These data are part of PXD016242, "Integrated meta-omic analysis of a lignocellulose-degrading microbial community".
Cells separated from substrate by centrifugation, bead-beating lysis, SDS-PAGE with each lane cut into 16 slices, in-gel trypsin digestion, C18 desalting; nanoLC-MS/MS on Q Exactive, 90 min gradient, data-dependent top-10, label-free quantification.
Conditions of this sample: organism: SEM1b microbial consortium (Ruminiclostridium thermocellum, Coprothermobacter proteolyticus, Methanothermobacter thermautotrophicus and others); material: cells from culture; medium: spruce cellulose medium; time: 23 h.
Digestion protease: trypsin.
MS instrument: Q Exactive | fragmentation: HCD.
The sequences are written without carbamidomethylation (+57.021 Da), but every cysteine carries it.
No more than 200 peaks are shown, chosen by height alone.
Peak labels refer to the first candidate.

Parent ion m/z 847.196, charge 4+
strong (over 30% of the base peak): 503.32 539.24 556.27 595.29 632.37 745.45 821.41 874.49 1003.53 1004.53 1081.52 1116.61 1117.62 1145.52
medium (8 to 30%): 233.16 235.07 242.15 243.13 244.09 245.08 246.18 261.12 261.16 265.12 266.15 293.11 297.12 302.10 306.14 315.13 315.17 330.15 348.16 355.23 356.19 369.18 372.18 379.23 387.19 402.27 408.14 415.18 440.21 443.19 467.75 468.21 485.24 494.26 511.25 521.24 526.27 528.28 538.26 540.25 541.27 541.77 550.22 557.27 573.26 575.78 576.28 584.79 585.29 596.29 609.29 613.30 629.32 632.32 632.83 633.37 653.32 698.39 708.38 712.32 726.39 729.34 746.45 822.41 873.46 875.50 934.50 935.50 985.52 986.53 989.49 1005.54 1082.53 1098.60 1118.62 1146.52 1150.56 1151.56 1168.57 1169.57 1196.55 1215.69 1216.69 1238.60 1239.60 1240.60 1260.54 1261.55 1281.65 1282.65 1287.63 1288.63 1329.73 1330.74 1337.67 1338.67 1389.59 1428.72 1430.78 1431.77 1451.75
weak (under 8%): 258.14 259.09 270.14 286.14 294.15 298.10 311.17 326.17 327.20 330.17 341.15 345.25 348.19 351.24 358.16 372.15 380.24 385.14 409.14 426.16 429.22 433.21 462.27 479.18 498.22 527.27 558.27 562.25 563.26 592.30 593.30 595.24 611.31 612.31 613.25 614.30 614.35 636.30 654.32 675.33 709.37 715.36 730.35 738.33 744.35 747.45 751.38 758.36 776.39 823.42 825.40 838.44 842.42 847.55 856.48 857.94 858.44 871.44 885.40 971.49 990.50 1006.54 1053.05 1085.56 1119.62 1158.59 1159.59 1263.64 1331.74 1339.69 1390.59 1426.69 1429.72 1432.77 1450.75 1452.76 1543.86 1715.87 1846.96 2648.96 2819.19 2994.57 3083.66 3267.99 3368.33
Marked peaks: y2 +VK = 246.18, y3 +V = 345.25, y4 +G = 402.27, y5 +T = 503.32, y6 +E = 632.37, y7 +I = 745.45, y8 +E = 874.49, y9 +E = 1003.53, y10 +I = 1116.61, y11 +V = 1215.69, y12 +N = 1329.73, y13 +T = 1430.78, y14 +L = 1543.86, y19^2 = 1053.05, b3 +LGA = 242.15, b4 +N = 356.19, b5 +E = 485.24, b6 +A = 556.27, b7 +P = 653.32, b9 +PA = 821.41, b10 +I = 934.50, b11 +M[+15.9949] = 1081.52, b12 +S = 1168.57, b13 +I = 1281.65, b14 +F = 1428.72, y6-H2O = 614.35, y8-H2O = 856.48, y9-H2O = 985.52, y10-H2O = 1098.60, b5-NH3 = 468.21, b6-H2O = 538.26, b6-NH3 = 539.24, b7-NH3 = 636.30, b12-H2O = 1150.56, b13-H2O = 1263.64, a6 = 528.28, IF-CO internal = 233.16, M[+15.9949]S internal = 235.07, EL internal = 243.13, NE internal = 244.09, DE internal = 245.08, TGV internal = 258.14, EE internal = 259.09, IM[+15.9949] internal = 261.12, IF internal = 261.16, APP internal = 266.15, LGD internal = 286.14, ANE-H2O internal = 297.12, GDE internal = 302.10, ANE internal = 315.13, TNV internal = 315.17, NVI internal = 327.20, IM[+15.9949]S-H2O internal = 330.15, IM[+15.9949]S internal = 348.16, SIF internal = 348.19, DEL internal = 358.16, GANE internal = 372.15, IEE internal = 372.18, PPAI internal = 379.23, ETGV internal = 387.19, LGDE internal = 415.18, PAIM[+15.9949] internal = 429.22, FLGD internal = 433.21, PPAIM[+15.9949] internal = 526.27, PPAIM[+15.9949]S internal = 613.30, PPAI internal M+1 = 380.24, PPAIM[+15.9949] internal M+1 = 527.27, b6-NH3 M+1 = 540.25, b6 M+1 = 557.27, b6 M+2 = 558.27, PPAIM[+15.9949]S internal M+1 = 614.30, y6 M+1 = 633.37, b7 M+1 = 654.32, y7 M+1 = 746.45, y7 M+2 = 747.45, b9 M+1 = 822.41, b9 M+2 = 823.42, y8 M+1 = 875.50, b10 M+1 = 935.50, y9 M+1 = 1004.53, y9 M+2 = 1005.54, y9 M+3 = 1006.54, b11 M+1 = 1082.53, y10 M+1 = 1117.62, y10 M+2 = 1118.62, y10 M+3 = 1119.62, b12-H2O M+1 = 1151.56, b12 M+1 = 1169.57, y11 M+1 = 1216.69, b13 M+1 = 1282.65, y12 M+1 = 1330.74, y12 M+2 = 1331.74, b14 M+1 = 1429.72, y13 M+1 = 1431.77, y13 M+2 = 1432.77
Possible identities:
  LGANEAPPAIM[+15.9949]SIFLGDELTNVIEEIETGVVK - confident, 99%
Modifications: oxidation on M11 | Backbone bonds with an ion: 24 of 31 | Protein: Glutamine synthetase type III-like protein (Cthe_1539, A3DFN7) | Location: 382-413 | Species: Acetivibrio thermocellus | Observed mass: 3384.755 Da | Order not shown by the fragments: L1-A3, P8-A9, L15-E18, V31-K32
Likely interfering peptide: AAYEDPYFEDSLM[+15.9949]K (2+), giving y2 = 294.15, b3 = 306.14, y4 = 494.26, b5 = 550.22, y5 = 609.29, y6 = 738.33, y7 = 885.40, y9 = 1145.52, y10 = 1260.54, y11 = 1389.59